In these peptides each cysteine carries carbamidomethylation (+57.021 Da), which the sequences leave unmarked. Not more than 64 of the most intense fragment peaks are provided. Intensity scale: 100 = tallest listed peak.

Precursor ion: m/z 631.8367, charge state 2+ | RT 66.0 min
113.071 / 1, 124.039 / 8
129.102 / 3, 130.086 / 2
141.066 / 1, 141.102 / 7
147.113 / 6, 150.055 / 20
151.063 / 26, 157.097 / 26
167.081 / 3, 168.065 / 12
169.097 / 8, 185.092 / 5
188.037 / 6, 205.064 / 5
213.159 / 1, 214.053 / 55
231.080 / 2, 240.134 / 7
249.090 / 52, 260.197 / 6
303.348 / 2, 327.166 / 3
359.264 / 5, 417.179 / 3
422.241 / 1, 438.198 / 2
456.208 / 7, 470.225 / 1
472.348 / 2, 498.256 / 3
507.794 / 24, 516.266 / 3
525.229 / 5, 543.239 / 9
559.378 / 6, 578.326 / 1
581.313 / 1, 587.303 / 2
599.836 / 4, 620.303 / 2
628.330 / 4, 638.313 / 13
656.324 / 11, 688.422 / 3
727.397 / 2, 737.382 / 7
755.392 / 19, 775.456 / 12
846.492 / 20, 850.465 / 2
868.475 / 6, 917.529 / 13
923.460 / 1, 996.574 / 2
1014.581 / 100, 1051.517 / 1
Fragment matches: none
Proposed peptides: none found
Measured neutral mass: 1261.659 Da

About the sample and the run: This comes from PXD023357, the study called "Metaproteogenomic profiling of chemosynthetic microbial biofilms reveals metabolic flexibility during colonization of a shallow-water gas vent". Sample conditions: organism: microbial mat metagenome (Epsilon- and Gammaproteobacteria); material: filamentous microbial biofilm; setting: shallow-water marine gas vent, about 3 m depth; extract: total protein, Laemmli buffer and urea, in-gel trypsin digest; method: label-free nanoLC-MS/MS, C18, Q Exactive HF, data-dependent acquisition. Protease: trypsin.